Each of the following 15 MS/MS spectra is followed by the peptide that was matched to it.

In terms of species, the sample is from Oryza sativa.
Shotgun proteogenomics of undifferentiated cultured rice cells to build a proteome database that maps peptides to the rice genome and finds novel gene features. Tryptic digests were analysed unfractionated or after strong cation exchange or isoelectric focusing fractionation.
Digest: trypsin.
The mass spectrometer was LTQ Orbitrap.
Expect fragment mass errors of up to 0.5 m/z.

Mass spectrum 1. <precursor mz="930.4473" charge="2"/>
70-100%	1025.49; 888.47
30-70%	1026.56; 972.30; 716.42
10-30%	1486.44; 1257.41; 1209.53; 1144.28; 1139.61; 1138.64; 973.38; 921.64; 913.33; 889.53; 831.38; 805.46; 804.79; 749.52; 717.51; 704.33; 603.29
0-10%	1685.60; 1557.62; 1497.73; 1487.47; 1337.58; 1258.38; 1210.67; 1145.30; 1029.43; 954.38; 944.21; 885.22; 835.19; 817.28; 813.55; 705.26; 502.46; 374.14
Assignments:
* 374.14 = y3
* 502.46 = y4
* 603.29 = y5
* 716.42 = y6
* 831.38 = y7
* 888.47 = y8
* 1025.49 = y9
* 1138.64 = y10
* 1209.53 = y11
* 1337.58 = y12
* 1497.73 = y13
* 749.52 = y13++
* 813.55 = y14++
* 835.19 = b7
* 972.30 = b8
* 1029.43 = b9
* 1144.28 = b10
* 1257.41 = b11
* 1486.44 = b13
* 1557.62 = b14
* 1685.60 = b15
* 704.33 = b6-H2O
* 817.28 = b7-H2O
* 954.38 = b8-H2O
* 921.64 = parent-H2O++
* 717.51 = y6 iso1
* 889.53 = y8 iso1
* 973.38 = b8 iso1
* 1026.56 = y9 iso1
* 1139.61 = y10 iso1
* 1145.30 = b10 iso1
* 1210.67 = y11 iso1
* 1258.38 = b11 iso1
* 1487.47 = b13 iso1
Best match: SFQC[Carbamidomethyl]QALHGDITQAQR (99%)
Mods: carbamidomethylation on C4
Monoisotopic mass: 1858.8744 Da
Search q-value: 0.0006

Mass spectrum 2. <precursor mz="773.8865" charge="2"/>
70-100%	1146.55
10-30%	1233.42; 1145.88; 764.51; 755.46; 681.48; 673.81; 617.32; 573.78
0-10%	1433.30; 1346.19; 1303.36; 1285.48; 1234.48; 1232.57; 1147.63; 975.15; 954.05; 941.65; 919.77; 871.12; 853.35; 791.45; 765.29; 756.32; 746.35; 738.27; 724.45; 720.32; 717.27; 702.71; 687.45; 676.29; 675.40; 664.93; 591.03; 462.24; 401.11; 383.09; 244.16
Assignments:
* 244.16 = y2
* 462.24 = y4
* 720.32 = y6
* 791.45 = y7
* 1146.55 = y10
* 573.78 = y10++
* 1233.42 = y11
* 617.32 = y11++
* 673.81 = y12++
* 717.27 = y13++
* 401.11 = b4
* 1232.57 = b11
* 1303.36 = b12
* 664.93 = y12-H2O++
* 383.09 = b4-H2O
* 738.27 = b7-H2O
* 1285.48 = b12-H2O
* 764.51 = parent-H2O++
* 1147.63 = y10 iso1
* 1234.48 = y11 iso1
Best match: ISLSPEEAEEFAPK (99%)
Mods: none
Monoisotopic mass: 1545.7563 Da
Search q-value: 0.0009
Protein match: Glutamyl-tRNA(Gln) amidotransferase subunit C, chloroplastic/mitochondrial (GATC, Q7XZZ1)

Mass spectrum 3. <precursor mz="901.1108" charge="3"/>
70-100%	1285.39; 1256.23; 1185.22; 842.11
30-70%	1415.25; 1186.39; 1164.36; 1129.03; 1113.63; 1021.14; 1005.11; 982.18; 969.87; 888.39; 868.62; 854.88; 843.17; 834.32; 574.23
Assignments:
* 574.23 = y5
* 834.32 = y7
* 1185.22 = b11
* 1256.23 = b12
* 1164.36 = b22++
* 842.11 = b8 or b16++
* 1129.03 = y21++ or b21++
Best match: AEEDVANIMVLAEQAVALEMEAAQR (90%)
Mods: none
Monoisotopic mass: 2700.3099 Da
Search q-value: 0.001

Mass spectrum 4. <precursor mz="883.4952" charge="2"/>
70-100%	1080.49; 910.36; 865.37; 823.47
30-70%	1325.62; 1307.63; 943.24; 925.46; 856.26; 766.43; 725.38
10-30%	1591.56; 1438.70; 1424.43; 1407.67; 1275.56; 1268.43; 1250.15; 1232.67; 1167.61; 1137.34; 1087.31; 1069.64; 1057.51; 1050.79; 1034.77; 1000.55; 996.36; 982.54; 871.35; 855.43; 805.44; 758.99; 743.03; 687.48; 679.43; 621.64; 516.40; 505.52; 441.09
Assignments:
* 516.40 = y4
* 679.43 = y5
* 766.43 = y6
* 823.47 = y7
* 910.36 = y8
* 1080.49 = y10
* 1167.61 = y11
* 1268.43 = y12
* 1325.62 = y13
* 1438.70 = y14
* 441.09 = b4
* 856.26 = b9
* 943.24 = b10
* 1000.55 = b11
* 1087.31 = b12
* 1591.56 = b16
* 805.44 = y7-H2O
* 725.38 = b8-H2O
* 925.46 = b10-H2O
* 982.54 = b11-H2O
* 1069.64 = b12-H2O
* 1232.67 = b13-H2O
Best match: ITLIGTSGISGSYVELR (99%)
Mods: none
Monoisotopic mass: 1764.9622 Da
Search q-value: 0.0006
Protein match: Succinate dehydrogenase subunit 5, mitochondrial (SDH5, Q0JDA2)

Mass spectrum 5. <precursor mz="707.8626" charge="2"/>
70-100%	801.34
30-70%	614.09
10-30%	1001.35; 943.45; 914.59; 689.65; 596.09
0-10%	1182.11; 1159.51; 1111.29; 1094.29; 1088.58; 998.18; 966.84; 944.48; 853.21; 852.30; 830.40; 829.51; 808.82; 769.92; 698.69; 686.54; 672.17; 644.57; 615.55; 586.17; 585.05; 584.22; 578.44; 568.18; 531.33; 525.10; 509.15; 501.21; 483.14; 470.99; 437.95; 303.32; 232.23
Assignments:
* 801.34 = y7
* 914.59 = y8
* 1001.35 = y9
* 1088.58 = y10
* 1159.51 = y11
* 501.21 = b6
* 614.09 = b7
* 483.14 = b6-H2O
* 596.09 = b7-H2O
* 698.69 = parent-H2O++
Best match: ALAASSLPDDAEVR (99%)
Mods: none
Monoisotopic mass: 1413.7100 Da
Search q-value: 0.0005

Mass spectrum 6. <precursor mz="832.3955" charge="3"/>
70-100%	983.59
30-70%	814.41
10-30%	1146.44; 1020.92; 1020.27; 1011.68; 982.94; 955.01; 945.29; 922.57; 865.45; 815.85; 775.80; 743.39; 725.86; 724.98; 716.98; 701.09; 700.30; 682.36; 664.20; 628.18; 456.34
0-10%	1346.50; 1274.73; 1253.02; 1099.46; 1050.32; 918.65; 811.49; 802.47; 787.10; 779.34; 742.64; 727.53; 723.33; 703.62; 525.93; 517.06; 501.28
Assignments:
* 456.34 = y4
* 865.45 = y7
* 922.57 = y8
* 1050.32 = y9
* 525.93 = y9++
* 725.86 = y13++
* 775.80 = y14++
* 811.49 = y15++
* 945.29 = b10
* 1346.50 = b14
* 723.33 = b15++
* 815.85 = b17++
* 955.01 = b19++
* 1020.92 = b20++
* 802.47 = y15-H2O++
* 743.39 = b8-H2O
* 1099.46 = b12-H2O
* 1011.68 = b20-H2O++
Best match: AGDSTAEELATATQVQGDYMPIAR (90%)
Mods: none
Monoisotopic mass: 2494.1646 Da
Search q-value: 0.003

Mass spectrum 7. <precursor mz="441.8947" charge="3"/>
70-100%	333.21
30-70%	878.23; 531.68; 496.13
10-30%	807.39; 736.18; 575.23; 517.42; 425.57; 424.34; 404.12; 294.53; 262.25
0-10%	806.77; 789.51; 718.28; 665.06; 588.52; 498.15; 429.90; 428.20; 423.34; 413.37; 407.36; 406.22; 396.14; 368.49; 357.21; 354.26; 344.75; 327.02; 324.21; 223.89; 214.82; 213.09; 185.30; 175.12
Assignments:
* 175.12 = y1
* 262.25 = y2
* 333.21 = y3
* 223.89 = y4++
* 517.42 = y5
* 588.52 = y6
* 294.53 = y6++
* 736.18 = b6
* 368.49 = b6++
* 807.39 = b7
* 404.12 = b7++
* 878.23 = b8
* 496.13 = b9++
* 531.68 = b10++
* 575.23 = b11++
* 428.20 = y4-H2O
* 718.28 = b6-H2O
Best match: WYDTVAAALASR (99%)
Mods: none
Monoisotopic mass: 1322.6619 Da
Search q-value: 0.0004

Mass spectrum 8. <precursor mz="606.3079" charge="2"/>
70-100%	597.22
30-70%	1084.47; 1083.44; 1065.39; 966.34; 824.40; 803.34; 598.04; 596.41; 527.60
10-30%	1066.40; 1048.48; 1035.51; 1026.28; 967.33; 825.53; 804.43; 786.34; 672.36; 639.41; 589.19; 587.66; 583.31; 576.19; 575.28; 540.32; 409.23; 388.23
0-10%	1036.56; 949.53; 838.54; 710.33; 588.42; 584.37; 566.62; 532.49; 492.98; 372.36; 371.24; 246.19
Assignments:
* 246.19 = y2
* 409.23 = y3
* 540.32 = y4
* 639.41 = y5
* 710.33 = y6
* 824.40 = y7
* 1026.28 = y9
* 1083.44 = y10
* 388.23 = b4
* 672.36 = b7
* 803.34 = b8
* 966.34 = b9
* 1065.39 = b10
* 371.24 = b4-NH3
* 786.34 = b8-NH3
* 949.53 = b9-NH3
* 1048.48 = b10-NH3
* 597.22 = parent-H2O++
* 804.43 = b8 iso1
* 825.53 = y7 iso1
* 967.33 = b9 iso1
* 1066.40 = b10 iso1
* 1084.47 = y10 iso1
Best match: KGSDNAVMYVK (99%)
Mods: none
Monoisotopic mass: 1210.6016 Da
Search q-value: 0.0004

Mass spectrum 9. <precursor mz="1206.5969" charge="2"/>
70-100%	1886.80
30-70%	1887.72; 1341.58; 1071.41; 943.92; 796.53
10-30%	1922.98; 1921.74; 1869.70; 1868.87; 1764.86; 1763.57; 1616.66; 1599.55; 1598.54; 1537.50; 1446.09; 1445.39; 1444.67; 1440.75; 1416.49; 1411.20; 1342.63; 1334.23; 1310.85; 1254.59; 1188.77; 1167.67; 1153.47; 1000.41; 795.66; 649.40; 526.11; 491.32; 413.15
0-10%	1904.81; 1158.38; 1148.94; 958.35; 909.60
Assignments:
* 491.32 = y5
* 649.40 = y7
* 796.53 = y8
* 909.60 = y9
* 1167.67 = y12
* 1254.59 = y13
* 1341.58 = y14
* 1440.75 = y15
* 1886.80 = y19
* 943.92 = y19++
* 1000.41 = y20++
* 1148.94 = y23++
* 413.15 = b4
* 526.11 = b5
* 1071.41 = b10
* 1158.38 = b11
* 1416.49 = b14
* 1616.66 = b16
* 1763.57 = b17
* 1921.74 = b19
* 1868.87 = y19-H2O
* 1598.54 = b16-H2O
* 1904.81 = b19-NH3
* 1342.63 = y14 iso1
* 1599.55 = b16-H2O iso1
* 1869.70 = y19-H2O iso1
* 1887.72 = y19 iso1
Best match: DILAIPMSMVSSGNSIFSAGTGTR (99%)
Mods: none
Monoisotopic mass: 2411.1825 Da
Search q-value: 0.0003

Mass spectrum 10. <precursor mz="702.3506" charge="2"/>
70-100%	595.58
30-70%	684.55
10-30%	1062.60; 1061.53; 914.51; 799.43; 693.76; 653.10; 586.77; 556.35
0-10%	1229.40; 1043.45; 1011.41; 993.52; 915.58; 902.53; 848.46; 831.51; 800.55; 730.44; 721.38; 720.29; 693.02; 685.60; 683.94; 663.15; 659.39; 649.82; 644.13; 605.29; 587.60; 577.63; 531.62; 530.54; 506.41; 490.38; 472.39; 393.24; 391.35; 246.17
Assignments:
* 246.17 = y2
* 393.24 = y3
* 556.35 = y4
* 684.55 = y5
* 799.43 = y6
* 914.51 = y7
* 1061.53 = y8
* 595.58 = y9++
* 653.10 = y10++
* 490.38 = b4
* 605.29 = b5
* 720.29 = b6
* 848.46 = b7
* 1011.41 = b8
* 506.41 = b8++
* 1043.45 = y8-H2O
* 472.39 = b4-H2O
* 831.51 = b7-NH3
* 993.52 = b8-H2O
* 586.77 = y9-H2O++ or y9-NH3++
* 685.60 = y5 iso1
* 721.38 = b6 iso1
* 800.55 = y6 iso1
* 915.58 = y7 iso1
* 1062.60 = y8 iso1
Best match: VDKFDDKYFAR (99%)
Mods: none
Monoisotopic mass: 1402.6881 Da
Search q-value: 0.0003
Protein match: 60S ribosomal protein L6 (Os02g0591700, Q69L78)

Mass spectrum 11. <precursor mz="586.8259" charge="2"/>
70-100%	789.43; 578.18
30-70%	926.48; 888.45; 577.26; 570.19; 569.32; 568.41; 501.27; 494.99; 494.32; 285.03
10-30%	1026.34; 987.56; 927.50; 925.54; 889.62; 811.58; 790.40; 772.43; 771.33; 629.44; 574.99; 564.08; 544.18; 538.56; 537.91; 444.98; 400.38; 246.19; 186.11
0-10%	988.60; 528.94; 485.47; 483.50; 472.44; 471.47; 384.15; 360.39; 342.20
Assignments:
* 246.19 = y2
* 501.27 = y5
* 629.44 = y6
* 789.43 = y7
* 888.45 = y8
* 444.98 = y8++
* 987.56 = y9
* 494.32 = y9++
* 186.11 = b2
* 285.03 = b3
* 384.15 = b4
* 544.18 = b5
* 927.50 = b9
* 771.33 = y7-H2O
* 485.47 = y9-H2O++
* 578.18 = parent-H2O++
* 790.40 = y7 iso1
* 889.62 = y8 iso1
* 988.60 = y9 iso1
Best match: GQVVC[Carbamidomethyl]KPGTVK (99%)
Mods: carbamidomethylation on C5
Monoisotopic mass: 1171.6383 Da
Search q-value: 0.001
Protein match: Elongation factor Tu (Os03g0851100, A3APT4)

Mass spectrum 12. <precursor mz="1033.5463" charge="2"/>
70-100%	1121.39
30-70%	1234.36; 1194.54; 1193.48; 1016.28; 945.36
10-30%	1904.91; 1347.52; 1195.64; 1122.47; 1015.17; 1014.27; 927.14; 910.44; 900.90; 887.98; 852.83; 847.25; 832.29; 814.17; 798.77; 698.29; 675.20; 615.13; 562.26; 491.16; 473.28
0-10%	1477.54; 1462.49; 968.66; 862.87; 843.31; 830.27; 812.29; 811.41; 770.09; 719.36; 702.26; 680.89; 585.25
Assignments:
* 491.16 = y4
* 675.20 = y6
* 1121.39 = y10
* 1234.36 = y11
* 1347.52 = y12
* 719.36 = b6
* 832.29 = b7
* 945.36 = b8
* 702.26 = b6-NH3
* 814.17 = b7-H2O
* 562.26 = y5 or a5
* 1122.47 = y10 iso1
Best match: IFVETEILSPFDLAASWK (90%)
Mods: none
Monoisotopic mass: 2065.0772 Da
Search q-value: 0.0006

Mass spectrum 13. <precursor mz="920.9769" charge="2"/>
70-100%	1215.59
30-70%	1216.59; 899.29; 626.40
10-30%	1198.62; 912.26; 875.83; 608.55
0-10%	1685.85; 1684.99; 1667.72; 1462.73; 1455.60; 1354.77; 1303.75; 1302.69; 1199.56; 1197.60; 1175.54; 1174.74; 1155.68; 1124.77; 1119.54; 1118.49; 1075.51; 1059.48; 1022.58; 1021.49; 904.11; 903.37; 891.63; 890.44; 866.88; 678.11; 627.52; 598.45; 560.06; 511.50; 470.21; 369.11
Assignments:
* 1021.49 = y9
* 511.50 = y9++
* 1118.49 = y10
* 560.06 = y10++
* 1215.59 = y11
* 608.55 = y11++
* 369.11 = b4
* 470.21 = b5
* 626.40 = b6
* 1075.51 = b11
* 1174.74 = b12
* 1302.69 = b13
* 1462.73 = b14
* 1197.60 = y11-H2O
* 1198.62 = y11-NH3
* 1354.77 = y12-NH3
* 598.45 = a6
* 912.26 = parent-H2O++
* 627.52 = b6 iso1
* 1022.58 = y9 iso1
* 1119.54 = y10 iso1
* 1175.54 = b12 iso1
* 1199.56 = y11-NH3 iso1
* 1216.59 = y11 iso1
* 1303.75 = b13 iso1
Best match: [Acetyl]-AAALTRPPPGTVQC[Carbamidomethyl]FGR (99%)
Mods: acetylation on the N-terminus and carbamidomethylation on C14
Monoisotopic mass: 1839.9414 Da
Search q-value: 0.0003

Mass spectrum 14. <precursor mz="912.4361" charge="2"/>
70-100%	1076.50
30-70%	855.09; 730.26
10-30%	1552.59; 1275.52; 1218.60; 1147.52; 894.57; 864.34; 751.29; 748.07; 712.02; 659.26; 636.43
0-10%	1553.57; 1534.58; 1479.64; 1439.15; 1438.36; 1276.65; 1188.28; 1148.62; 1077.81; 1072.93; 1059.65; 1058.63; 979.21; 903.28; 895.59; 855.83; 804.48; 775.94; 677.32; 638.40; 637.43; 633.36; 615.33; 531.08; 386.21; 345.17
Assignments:
* 386.21 = y3
* 636.43 = y5
* 751.29 = y6
* 864.34 = y7
* 979.21 = y8
* 1076.50 = y9
* 1147.52 = y10
* 1218.60 = y11
* 1275.52 = y12
* 638.40 = y12++
* 712.02 = y13++
* 1479.64 = y14
* 775.94 = y15++
* 804.48 = y16++
* 855.09 = y17++
* 345.17 = b4
* 677.32 = b8
* 748.07 = b9
* 1188.28 = b13
* 1438.36 = b15
* 1552.59 = b16
* 1058.63 = y9-H2O
* 531.08 = b6-H2O
* 659.26 = b8-H2O
* 730.26 = b9-H2O
* 1534.58 = b16-H2O
* 903.28 = parent-H2O++
* 637.43 = y5 iso1
* 1148.62 = y10 iso1
* 1276.65 = y12 iso1
* 1553.57 = b16 iso1
Best match: DTGAGFGAAPDIDHLNPR (99%)
Mods: none
Monoisotopic mass: 1822.8598 Da
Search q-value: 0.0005
Protein match: Alpha-amylase isozyme 3E (AMY1.4, P27934)

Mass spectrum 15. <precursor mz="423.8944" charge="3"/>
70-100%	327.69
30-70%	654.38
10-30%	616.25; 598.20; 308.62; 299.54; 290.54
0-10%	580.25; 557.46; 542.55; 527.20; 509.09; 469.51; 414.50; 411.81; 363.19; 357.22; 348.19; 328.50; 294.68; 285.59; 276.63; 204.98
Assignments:
* 557.46 = y5
* 654.38 = y6
* 327.69 = y6++
* 616.25 = b6
* 308.62 = b6++
* 527.20 = b5-H2O
* 598.20 = b6-H2O
* 299.54 = b6-H2O++
* 348.19 = b7-H2O++
Best match: EKAESAPAEPLK (90%)
Mods: none
Monoisotopic mass: 1268.6612 Da
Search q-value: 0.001